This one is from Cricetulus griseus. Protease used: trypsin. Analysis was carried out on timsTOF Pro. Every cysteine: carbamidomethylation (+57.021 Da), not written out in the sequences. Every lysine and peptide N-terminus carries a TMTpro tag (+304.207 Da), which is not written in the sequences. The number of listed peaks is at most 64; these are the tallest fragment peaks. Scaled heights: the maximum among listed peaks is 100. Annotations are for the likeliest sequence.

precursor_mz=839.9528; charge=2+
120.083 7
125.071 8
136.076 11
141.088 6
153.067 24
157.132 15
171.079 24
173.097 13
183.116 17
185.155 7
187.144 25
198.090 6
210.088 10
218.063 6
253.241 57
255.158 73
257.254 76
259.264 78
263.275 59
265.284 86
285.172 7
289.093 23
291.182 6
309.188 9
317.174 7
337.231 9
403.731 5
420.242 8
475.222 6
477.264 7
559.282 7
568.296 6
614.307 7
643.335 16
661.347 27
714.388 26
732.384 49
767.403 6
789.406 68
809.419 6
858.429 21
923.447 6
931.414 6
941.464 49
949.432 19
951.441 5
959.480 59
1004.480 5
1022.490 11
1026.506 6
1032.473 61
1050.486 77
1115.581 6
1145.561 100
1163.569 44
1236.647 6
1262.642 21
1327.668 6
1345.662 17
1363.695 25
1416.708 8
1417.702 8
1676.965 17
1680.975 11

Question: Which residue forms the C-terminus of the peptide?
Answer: That is leucine or isoleucine (L/I).

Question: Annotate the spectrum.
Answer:
420.242 b1
477.264 b2
643.335 b4-H2O
661.347 b4
732.384 b5
789.406 b6
949.432 b7
1022.490 a8
1032.473 b8-H2O
1050.486 b8
1145.561 b9-H2O
1163.569 b9
1262.642 b10
1345.662 b11-H2O
1363.695 b11
1416.708 b12-H2O
1417.702 b12-H2O isotope

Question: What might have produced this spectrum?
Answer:
1) DGPSAGCTIVTALL (99%)

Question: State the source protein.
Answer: Lon protease homolog, mitochondrial (Lonp1, A0A9J7G0I4), residues 852 to 865.

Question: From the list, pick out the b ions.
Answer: b1, b2, b4, b5, b6, b7, b8, b9, b10 and b11.

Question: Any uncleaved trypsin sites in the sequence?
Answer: No, none.